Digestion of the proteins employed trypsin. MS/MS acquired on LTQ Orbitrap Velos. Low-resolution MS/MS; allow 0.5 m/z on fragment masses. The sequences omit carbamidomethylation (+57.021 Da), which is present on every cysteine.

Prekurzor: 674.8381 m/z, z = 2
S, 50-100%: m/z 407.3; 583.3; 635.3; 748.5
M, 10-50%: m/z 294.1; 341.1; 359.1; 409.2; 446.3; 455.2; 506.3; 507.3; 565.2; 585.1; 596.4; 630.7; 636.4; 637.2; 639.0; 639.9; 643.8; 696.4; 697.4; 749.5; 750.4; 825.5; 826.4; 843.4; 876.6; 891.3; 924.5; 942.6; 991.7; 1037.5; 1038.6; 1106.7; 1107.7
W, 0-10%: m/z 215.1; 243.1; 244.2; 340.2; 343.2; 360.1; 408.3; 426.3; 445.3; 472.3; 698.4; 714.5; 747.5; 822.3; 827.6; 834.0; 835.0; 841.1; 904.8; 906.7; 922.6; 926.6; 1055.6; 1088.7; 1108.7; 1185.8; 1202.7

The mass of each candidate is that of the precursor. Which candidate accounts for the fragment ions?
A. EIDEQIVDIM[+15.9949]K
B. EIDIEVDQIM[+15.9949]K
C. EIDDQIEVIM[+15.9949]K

EIDDQIEVIM[+15.9949]K, listed as C. Count the b and y ions that match: 9 for A, 9 for B and 14 for C.

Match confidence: confident
Ions assigned: a2 = 215.1, b2 = 243.1, y2 = 294.1, b3-H2O = 340.2, y3 = 407.3, y3 M+1 = 408.3, a4 = 445.3, b4-H2O = 455.2, y4 = 506.3, b5-H2O = 583.3, y5 = 635.3, y5 M+1 = 636.4, b6-H2O = 696.4, b6 = 714.5, y6 = 748.5, y6 M+1 = 749.5, b7-H2O = 825.5, b7 = 843.4, y7 = 876.6, b8-H2O = 924.5, b8 = 942.6, y8 = 991.7, b9-H2O = 1037.5, b9-H2O M+1 = 1038.6, b9 = 1055.6, y9-H2O = 1088.7, y9 = 1106.7, y9 M+1 = 1107.7, b10-NH3 = 1185.8